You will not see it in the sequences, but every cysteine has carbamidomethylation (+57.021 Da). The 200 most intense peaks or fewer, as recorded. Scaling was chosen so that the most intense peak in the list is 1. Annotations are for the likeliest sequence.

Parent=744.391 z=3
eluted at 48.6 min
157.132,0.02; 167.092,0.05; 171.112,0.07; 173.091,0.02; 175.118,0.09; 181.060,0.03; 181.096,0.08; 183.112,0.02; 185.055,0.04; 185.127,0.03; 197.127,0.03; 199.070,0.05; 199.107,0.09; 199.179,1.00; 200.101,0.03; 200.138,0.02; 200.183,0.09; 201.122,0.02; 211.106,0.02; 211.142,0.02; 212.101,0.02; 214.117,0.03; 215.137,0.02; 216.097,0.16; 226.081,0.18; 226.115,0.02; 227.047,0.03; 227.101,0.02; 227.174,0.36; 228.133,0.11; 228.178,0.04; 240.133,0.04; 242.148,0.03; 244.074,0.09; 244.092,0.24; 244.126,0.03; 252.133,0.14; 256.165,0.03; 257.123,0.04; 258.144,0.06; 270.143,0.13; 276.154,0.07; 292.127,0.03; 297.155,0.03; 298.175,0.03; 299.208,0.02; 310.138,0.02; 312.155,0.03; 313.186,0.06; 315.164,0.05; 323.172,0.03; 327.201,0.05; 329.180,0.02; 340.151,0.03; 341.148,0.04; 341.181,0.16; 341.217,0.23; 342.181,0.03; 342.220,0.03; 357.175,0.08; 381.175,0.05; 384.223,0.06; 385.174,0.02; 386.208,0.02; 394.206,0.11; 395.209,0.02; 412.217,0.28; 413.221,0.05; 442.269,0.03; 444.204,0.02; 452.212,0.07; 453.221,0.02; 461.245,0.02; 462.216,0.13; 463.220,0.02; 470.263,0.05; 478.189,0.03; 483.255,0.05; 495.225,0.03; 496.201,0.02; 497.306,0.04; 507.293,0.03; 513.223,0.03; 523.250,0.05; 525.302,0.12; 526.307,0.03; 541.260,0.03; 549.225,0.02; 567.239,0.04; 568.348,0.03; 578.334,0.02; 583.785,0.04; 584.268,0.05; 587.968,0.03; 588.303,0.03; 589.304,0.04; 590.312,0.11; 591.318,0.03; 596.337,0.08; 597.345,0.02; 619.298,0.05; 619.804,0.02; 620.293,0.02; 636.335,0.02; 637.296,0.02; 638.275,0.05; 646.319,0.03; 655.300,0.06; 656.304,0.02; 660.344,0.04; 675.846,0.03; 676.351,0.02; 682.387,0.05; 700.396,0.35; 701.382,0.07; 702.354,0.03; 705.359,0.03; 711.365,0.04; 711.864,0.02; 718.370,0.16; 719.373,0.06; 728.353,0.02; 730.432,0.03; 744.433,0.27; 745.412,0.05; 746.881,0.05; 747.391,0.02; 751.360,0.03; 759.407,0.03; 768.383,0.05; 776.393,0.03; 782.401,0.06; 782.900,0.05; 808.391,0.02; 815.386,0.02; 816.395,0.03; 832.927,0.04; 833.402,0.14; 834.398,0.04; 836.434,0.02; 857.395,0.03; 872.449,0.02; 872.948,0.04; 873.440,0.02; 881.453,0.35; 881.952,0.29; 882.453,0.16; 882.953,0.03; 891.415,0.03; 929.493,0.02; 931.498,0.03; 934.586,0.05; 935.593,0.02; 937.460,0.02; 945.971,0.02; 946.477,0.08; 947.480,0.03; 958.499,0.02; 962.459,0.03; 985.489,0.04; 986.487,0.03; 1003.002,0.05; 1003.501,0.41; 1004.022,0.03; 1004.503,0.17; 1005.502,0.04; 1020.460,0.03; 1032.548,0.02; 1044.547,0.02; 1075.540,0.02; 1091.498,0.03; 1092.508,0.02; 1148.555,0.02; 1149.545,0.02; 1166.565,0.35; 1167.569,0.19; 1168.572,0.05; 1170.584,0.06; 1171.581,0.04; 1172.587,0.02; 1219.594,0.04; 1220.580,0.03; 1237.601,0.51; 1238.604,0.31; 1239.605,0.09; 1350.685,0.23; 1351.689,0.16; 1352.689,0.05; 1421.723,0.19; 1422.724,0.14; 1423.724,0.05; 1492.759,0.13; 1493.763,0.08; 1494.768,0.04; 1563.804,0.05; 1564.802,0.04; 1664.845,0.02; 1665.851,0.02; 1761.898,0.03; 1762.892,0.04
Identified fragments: y_2 (276.154); y_4 (462.216); y_5 (590.312); y_6 (718.370); y_7 (833.402); y_8 (946.477); y_9 (1003.501); y_10 (1166.565); y_10(2+) (583.785); y_11 (1237.601); y_12 (1350.685); y_12(2+) (675.846); y_13 (1421.723); y_13(2+) (711.365); y_14 (1492.759); y_14(2+) (746.881); y_15 (1563.804); y_15(2+) (782.401); y_16 (1664.845); y_16(2+) (832.927); y_17 (1761.898); y_17(2+) (881.453); y_18(2+) (945.971); y_19(2+) (1003.002); b_2 (227.174); b_3 (341.217); b_4 (470.263); y_2-H2O (258.144); y_4-H2O (444.204); y_7-H2O (815.386); y_9-H2O (985.489); y_10-H2O (1148.555); y_10-NH3 (1149.545); y_11-H2O (1219.594); y_11-NH3 (1220.580); y_13-H2O(2+) (702.354); y_17-H2O(2+) (872.449); y_18-NH3(2+) (937.460); a_2 (199.179); internal-AI-CO (157.132); internal-GL (171.112); internal-TA (173.091); internal-PT-H2O (181.096); internal-AI (185.127); internal-PT (199.107); internal-IN-CO (200.138); internal-AAA (214.117); internal-NE-CO (216.097); internal-NE-H2O (226.081); internal-EP (227.101); internal-IN (228.133); internal-NE (244.092); internal-TAA (244.126); internal-PTA-H2O (252.133); internal-AAI (256.165); internal-PTA (270.143); internal-AYG (292.127); internal-KGE-H2O (297.155); internal-KGE (315.164); internal-AAAI (327.201); internal-PTAA (341.181); internal-INE (357.175); internal-PTAAA (412.217); internal-PTAAAI (525.302); a_2 13C (200.183); b_2 13C (228.178); internal-PTAA 13C (342.181); b_3 13C (342.220); internal-PTAAA 13C (413.221); y_4 13C (463.220); internal-PTAAAI 13C (526.307); y_5 13C (591.318); y_12(2+) 13C (676.351); y_13(2+) 13C (711.864); y_6 13C (719.373); y_15(2+) 13C (782.900); y_7 13C (834.398); y_17-H2O(2+) 13C (872.948); y_17(2+) 13C (881.952); y_17(2+) 13C2 (882.453); y_17(2+) 13C3 (882.953); y_8 13C (947.480); y_9-H2O 13C (986.487); y_9 13C (1004.503); y_9 13C2 (1005.502); y_10 13C (1167.569); y_10 13C2 (1168.572); y_11 13C (1238.604); y_11 13C2 (1239.605); y_12 13C (1351.689); y_12 13C2 (1352.689); y_13 13C (1422.724); y_13 13C2 (1423.724); y_14 13C (1493.763); y_14 13C2 (1494.768); y_15 13C (1564.802); y_16 13C (1665.851); y_17 13C (1762.892)
First choice: IINEPTAAAIAYGLDQKGEEK
Confidence: 99%
Alternatives: none close
Modified residues: none
Formula: C98H159N25O34
Explained intensity: 71%
Bonds covered: 17 of 20
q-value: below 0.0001
Source protein: Protein heat shock protein Hsp70 (HSP70A, B7FQ84)
Measured neutral mass: 2230.151 Da
Residues whose order the peaks leave open: G18-E19, E20-K21

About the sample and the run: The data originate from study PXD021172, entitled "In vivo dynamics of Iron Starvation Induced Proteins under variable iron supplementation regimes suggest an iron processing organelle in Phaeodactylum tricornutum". The sample derives from Phaeodactylum tricornutum. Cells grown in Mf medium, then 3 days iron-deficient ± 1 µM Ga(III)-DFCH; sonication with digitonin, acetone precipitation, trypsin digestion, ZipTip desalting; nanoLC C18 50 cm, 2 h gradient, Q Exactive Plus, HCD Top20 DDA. Conditions of this sample: material: cells. Protease used: trypsin. The instrument in this experiment was Q Exactive Plus.